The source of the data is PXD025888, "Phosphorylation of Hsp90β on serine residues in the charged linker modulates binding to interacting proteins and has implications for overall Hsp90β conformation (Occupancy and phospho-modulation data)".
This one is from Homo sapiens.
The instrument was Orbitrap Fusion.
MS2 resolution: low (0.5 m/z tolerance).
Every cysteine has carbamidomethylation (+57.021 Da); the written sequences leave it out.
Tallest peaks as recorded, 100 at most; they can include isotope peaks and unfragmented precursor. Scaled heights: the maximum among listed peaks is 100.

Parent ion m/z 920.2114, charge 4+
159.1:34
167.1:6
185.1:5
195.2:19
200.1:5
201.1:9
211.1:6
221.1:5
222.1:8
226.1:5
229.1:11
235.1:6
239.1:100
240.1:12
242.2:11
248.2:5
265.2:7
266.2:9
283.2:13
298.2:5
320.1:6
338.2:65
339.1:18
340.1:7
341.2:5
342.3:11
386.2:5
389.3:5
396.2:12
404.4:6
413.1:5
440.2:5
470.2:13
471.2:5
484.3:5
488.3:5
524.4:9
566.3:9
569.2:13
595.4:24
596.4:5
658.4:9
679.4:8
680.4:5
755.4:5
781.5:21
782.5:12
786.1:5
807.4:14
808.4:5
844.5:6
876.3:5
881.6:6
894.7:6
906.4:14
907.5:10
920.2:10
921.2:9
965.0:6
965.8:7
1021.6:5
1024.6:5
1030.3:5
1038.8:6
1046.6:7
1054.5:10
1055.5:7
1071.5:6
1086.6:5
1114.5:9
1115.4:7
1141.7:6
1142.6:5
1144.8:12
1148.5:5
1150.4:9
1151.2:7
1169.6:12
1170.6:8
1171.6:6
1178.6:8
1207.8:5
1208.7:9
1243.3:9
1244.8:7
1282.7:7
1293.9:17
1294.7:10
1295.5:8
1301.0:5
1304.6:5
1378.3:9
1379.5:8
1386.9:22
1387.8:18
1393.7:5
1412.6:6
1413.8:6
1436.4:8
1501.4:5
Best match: THVPMLQVWTADK[Label:13C(6)15N(2)]PHPQEEYLDCLWAQIQK[Label:13C(6)15N(2)] (prob. 0.99)
PTMs: a heavy SILAC label on K13 and a heavy SILAC label on K30 | Chemical formula: C154[13C]12H249N39[15N]4O47S2 | Calculated monoisotopic mass: 3676.8141 Da | Error: +0.6 ppm | Intensity explained: 53% | Cleavages seen: 20 of 29 | Source protein: Nuclear cap-binding protein subunit 1 (NCBP1, Q09161) | Measured neutral mass: 3676.816 Da
Peak assignments:
b2+ 239.1
b3+ 338.2
imm. W 159.1
y5+ 595.4
y22++ 1386.9
y6+ 781.5
y21++ 1293.9
b8+ 906.4
b7+ 807.4
y2+ 283.2
y3+ 396.2
y9+ 1169.6
y6+ isotope 782.5
b8+ isotope 907.5
y8+ 1054.5
y18++ 1150.4
y4+ 524.4
y27+++ 1114.5
y20++ 1243.3
y2-NH3+ 266.2
b5+ 566.3
y23++ 1436.4
b6+ 679.4
y9+ isotope 1170.6
y8+ isotope 1055.5
y2-H2O+ 265.2
y10+ 1282.7
b7++ 404.4
y7+ 894.7
y15++ 965.0
a2+ 211.1
y19++ 1207.8
y5+ isotope 596.4
b2-H2O+ 221.1
y5++ 298.2
b6+ isotope 680.4
b7+ isotope 808.4